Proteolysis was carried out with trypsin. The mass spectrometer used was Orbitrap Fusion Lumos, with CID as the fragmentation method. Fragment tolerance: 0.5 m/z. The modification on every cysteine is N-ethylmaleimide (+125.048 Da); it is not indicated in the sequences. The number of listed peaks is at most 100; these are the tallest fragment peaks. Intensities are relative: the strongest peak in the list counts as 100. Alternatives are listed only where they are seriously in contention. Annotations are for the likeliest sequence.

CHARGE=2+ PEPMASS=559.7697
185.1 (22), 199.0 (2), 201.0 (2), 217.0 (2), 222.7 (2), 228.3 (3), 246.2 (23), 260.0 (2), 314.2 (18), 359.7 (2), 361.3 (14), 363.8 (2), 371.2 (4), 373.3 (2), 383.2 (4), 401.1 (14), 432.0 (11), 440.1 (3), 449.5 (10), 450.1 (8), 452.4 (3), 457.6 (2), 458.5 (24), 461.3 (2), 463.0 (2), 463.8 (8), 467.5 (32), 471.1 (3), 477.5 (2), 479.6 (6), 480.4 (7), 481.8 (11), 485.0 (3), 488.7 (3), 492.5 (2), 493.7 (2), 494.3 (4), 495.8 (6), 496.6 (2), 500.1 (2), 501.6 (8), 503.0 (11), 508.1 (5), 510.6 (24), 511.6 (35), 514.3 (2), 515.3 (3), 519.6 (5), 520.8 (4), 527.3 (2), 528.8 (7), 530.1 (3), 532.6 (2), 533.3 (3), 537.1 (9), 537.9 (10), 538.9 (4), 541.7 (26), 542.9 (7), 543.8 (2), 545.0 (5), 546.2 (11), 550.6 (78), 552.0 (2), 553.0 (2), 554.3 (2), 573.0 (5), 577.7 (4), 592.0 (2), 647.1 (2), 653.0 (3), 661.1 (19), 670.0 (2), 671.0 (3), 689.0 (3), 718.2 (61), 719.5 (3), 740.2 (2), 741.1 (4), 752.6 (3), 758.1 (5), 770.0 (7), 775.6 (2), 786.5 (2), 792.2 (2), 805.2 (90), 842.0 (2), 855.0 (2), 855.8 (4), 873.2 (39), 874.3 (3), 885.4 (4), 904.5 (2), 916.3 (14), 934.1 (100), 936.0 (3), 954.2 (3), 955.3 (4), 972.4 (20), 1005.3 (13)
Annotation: y2 +VK at 246.2, y3 +D at 361.3, y4 +A at 432.0, y5 +N at 546.2, y6 +D at 661.1, y7 +G at 718.2, y8 +S at 805.2, y9 +E at 934.1, y9++ at 467.5, y10 +A at 1005.3, b2 +LA at 185.1, b3 +E at 314.2, b4 +S at 401.1, b8 at 758.1, b9 +D at 873.2, b10 +V at 972.4, y9-H2O at 916.3, b4-H2O at 383.2, b5-H2O at 440.1, b8-H2O at 740.2, b10-NH3 at 955.3, parent-H2O++ at 550.6, b9 13C at 874.3
Peptide: LAESGDNADVK [0.99]
Molecular formula: C45H75N13O20
Theoretical neutral mass: 1117.5251 Da
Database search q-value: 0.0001
Residues whose order the peaks leave open: none